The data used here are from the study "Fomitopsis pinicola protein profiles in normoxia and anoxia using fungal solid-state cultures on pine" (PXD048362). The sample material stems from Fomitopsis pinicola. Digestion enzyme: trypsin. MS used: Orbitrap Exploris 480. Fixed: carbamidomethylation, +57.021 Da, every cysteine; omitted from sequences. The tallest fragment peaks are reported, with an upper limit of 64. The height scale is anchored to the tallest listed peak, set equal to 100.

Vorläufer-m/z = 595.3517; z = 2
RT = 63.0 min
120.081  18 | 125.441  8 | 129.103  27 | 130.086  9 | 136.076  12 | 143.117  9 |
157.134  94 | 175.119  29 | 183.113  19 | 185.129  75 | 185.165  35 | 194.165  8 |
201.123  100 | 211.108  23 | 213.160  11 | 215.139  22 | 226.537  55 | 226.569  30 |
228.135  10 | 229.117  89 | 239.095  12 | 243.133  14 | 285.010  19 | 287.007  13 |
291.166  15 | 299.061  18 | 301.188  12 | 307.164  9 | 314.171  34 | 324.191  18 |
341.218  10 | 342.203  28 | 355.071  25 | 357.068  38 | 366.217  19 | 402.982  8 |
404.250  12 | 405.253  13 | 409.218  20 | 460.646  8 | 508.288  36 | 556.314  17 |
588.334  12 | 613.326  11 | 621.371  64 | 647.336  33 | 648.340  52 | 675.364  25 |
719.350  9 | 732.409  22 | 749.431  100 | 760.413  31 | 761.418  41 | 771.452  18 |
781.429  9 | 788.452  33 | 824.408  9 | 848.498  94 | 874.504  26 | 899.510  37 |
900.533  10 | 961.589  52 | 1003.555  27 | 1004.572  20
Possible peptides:
- EVIVQIVYAR (99%)
Modified residues: none | Molecular formula: C55H92N14O15 | Monoisotopic mass: 1188.6867 Da | Error: +1.8 ppm | Matched intensity: 38% | Bond coverage: 7 of 9 | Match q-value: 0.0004 | From protein: Large ribosomal subunit protein uL18 C-terminal eukaryotes domain-containing protein (FOMPIDRAFT_1022326, S8EHU1) | Protein positions: 59-68 | Precursor neutral mass: 1188.689 Da | Stretches of unproven order: E1-V2, Y8-A9
Ions assigned:
y1 175.119
y3 409.218
y4 508.288
y5 621.371
y6 749.431
y7 848.498
y8 961.589
b2 229.117
b3 342.203
y6-NH3 732.409
b2-H2O 211.108
b3-H2O 324.191
a2 201.123
int IVQ 341.218
immonium Y 136.076
Further peaks fit a co-eluting peptide: RPLIYAGAGVLSSSLGPK, charge 3, m/z 596.01; its peaks: y3 301.188, y6 588.334, y7 675.364, b7 771.452, y8 788.452, b9 899.510